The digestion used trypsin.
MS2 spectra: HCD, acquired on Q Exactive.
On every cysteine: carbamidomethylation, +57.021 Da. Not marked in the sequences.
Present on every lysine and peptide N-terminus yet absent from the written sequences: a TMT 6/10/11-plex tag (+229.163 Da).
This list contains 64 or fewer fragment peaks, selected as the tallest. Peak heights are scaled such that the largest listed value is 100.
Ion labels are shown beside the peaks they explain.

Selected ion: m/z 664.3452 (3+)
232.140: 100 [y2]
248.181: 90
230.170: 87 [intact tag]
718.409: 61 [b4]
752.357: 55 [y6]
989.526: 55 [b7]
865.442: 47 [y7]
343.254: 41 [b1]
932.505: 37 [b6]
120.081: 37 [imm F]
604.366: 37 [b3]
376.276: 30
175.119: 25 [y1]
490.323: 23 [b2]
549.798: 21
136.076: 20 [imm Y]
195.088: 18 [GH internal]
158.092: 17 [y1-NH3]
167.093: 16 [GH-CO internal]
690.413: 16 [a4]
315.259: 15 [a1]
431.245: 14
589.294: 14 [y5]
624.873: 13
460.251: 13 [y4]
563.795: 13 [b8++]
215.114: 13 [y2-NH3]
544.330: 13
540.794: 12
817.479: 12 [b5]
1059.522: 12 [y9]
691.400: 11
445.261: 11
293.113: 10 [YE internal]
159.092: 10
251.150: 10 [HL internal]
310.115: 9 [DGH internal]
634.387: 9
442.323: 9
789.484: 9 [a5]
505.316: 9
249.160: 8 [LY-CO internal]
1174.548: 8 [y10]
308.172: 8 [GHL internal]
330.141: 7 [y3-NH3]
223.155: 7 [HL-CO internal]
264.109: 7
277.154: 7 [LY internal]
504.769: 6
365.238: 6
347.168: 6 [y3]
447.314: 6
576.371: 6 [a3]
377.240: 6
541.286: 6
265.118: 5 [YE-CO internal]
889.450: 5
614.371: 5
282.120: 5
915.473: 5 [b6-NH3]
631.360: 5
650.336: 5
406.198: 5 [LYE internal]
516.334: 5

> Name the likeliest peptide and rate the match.
LFNNVDGHLYELDGR, high, 99%

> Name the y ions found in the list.
y1, y2, y3, y4, y5, y6, y7, y9 and y10.

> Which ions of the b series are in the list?
b1, b2, b3, b4, b5, b6, b7 and b8.

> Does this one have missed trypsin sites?
No missed cleavages.

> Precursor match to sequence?
Expected m/z 664.3443; deviation +1.3 ppm.